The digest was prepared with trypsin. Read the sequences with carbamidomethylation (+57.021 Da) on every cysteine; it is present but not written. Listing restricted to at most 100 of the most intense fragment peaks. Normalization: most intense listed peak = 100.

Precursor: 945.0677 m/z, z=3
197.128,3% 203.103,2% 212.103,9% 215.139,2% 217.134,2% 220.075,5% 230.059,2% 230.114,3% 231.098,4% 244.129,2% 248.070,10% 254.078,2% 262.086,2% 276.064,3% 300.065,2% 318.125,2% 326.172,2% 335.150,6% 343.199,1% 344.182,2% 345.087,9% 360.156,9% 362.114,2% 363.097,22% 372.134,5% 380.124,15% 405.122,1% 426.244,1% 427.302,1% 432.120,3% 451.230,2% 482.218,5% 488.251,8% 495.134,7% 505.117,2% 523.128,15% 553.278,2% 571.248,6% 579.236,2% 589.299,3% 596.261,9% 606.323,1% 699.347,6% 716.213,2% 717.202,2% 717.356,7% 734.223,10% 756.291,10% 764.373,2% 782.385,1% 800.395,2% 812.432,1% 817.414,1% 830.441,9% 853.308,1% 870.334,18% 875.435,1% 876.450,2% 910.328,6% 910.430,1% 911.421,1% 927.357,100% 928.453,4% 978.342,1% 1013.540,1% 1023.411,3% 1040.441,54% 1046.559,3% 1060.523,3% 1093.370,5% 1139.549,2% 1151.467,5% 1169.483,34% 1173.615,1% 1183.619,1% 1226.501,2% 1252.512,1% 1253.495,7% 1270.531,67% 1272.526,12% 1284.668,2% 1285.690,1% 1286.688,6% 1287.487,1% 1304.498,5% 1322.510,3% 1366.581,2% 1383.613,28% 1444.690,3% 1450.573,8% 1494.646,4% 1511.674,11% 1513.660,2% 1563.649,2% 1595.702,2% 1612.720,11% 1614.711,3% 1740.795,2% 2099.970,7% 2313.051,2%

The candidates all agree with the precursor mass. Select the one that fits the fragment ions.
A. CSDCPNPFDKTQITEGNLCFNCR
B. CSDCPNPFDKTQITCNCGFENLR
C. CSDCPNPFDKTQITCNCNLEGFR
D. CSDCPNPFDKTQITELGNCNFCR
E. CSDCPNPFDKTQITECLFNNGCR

Candidate D: CSDCPNPFDKTQITELGNCNFCR. Totals of matched b and y ions: 20 for A, 16 for B, 16 for C, 22 for D and 18 for E.

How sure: confident
Peak annotations: 927.357 -> y7; 1270.531 -> y10; 1040.441 -> y8; 1169.483 -> y9; 1383.613 -> y11; 363.097 -> b3; 870.334 -> y6; 523.128 -> b4; 1612.720 -> y13; 1511.674 -> y12; 248.070 -> b2; 756.291 -> y5; 734.223 -> b6; 212.103 -> PN internal; 345.087 -> b3-18; 360.156 -> PFD internal; 596.261 -> y4; 488.251 -> PFDK internal; 1450.573 -> b12; 2099.970 -> y17; 495.134 -> a4; 717.356 -> PFDKTQ internal; 1253.495 -> y10-17; 571.248 -> PNPFD internal; 335.150 -> y2; 910.328 -> y7-17; 699.347 -> PNPFDK internal; 220.075 -> a2; 1304.498 -> b11-18; 1151.467 -> y9-18; 482.218 -> y3; 1093.370 -> b9; 372.134 -> CPN internal; 231.098 -> TE internal; 1494.646 -> y12-17; 197.128 -> IT-18 internal; 1023.411 -> y8-17; 1322.510 -> b11; 589.299 -> PFDKT internal; 276.064 -> DC internal; 230.114 -> TQ internal; 717.202 -> b6-17; 505.117 -> b4-18; 1563.649 -> b13; 318.125 -> y2-17; 244.129 -> DK internal; 326.172 -> ITE-18 internal; 230.059 -> b2-18; 203.103 -> TE-28 internal; 344.182 -> ITE internal; 579.236 -> y4-17; 215.139 -> IT internal; 1595.702 -> y13-17; 1366.581 -> y11-17; 716.213 -> b6-18; 853.308 -> y6-17; 978.342 -> b8; 343.199 -> TQI internal; 1252.512 -> y10-18